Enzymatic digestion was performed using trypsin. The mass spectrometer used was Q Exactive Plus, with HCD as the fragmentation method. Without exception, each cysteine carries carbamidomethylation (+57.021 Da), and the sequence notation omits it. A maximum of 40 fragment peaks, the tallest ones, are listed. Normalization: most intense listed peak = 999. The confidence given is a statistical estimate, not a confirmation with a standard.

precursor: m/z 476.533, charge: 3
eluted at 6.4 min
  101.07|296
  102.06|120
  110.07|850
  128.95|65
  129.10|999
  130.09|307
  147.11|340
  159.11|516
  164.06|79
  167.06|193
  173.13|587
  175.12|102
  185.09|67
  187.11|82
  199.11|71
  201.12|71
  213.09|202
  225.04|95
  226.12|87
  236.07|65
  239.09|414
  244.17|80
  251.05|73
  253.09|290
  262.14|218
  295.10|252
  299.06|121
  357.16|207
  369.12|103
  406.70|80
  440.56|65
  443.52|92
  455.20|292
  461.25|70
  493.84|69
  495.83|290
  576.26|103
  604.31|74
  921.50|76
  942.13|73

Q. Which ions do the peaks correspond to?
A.
129.10 → y(1)-H2O
110.07 → immonium H
147.11 → y(1)
130.09 → y(1)-NH3
455.20 → precursor-CH4SO^3
253.09 → b(2)
262.14 → y(2)
357.16 → y(6)^2
102.06 → immonium E
576.26 → y(5)
406.70 → y(7)^2

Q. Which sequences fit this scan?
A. DHM(ox)SEVHNAEDK (99%)

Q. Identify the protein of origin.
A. Vacuolar protein sorting 22 (GL50803_0090710, A8BDI6, Giardia intestinalis), residues 43 to 54.

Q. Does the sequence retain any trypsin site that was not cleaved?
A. No.

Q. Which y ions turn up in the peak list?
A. y1, y2, y5, y6 and y7.